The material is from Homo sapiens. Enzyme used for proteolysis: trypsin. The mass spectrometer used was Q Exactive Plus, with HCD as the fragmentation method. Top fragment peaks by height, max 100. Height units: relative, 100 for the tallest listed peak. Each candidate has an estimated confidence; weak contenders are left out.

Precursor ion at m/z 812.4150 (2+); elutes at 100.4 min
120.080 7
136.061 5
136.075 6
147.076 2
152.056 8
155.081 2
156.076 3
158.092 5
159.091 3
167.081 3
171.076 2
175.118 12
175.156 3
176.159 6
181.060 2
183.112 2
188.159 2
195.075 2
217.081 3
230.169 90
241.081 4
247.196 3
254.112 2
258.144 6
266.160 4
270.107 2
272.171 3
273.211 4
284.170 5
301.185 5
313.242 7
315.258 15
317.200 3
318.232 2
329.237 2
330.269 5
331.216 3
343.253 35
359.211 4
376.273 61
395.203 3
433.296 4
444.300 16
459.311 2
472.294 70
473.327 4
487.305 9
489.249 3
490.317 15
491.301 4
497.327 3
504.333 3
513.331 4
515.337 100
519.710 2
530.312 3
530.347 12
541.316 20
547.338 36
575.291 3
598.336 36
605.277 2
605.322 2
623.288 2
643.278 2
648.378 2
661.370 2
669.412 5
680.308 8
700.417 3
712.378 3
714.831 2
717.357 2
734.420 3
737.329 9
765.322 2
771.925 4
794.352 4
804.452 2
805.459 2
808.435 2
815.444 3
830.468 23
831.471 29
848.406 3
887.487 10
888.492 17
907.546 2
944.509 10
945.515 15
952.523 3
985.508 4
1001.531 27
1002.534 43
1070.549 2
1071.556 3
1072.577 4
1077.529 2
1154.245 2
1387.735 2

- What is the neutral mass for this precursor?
  1622.815 Da = 2 × (m/z − 1.00728).

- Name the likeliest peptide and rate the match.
  #1 [TMT6plex]-LEC[Trioxidation]GGGPWGNK[TMT6plex] 0.90

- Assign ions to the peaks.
  159.091 imm(W), 230.169 cleaved tag, 315.258 a1+, 343.253 b1+, 376.273 y1+, 444.300 a2+, 472.294 b2+, 490.317 y2+, 530.312 y3-NH3+, 547.338 y3+, 605.277 b3-H2O+, 623.288 b3+, 680.308 b4+, 737.329 b5+, 794.352 b6+, 830.468 y5+, 887.487 y6+, 944.509 y7+, 1001.531 y8+

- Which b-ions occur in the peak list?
  b1, b2, b3, b4, b5 and b6.

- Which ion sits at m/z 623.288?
  That peak, m/z 623.288, is b3+: the first 3 residues (LEC), charge 1+.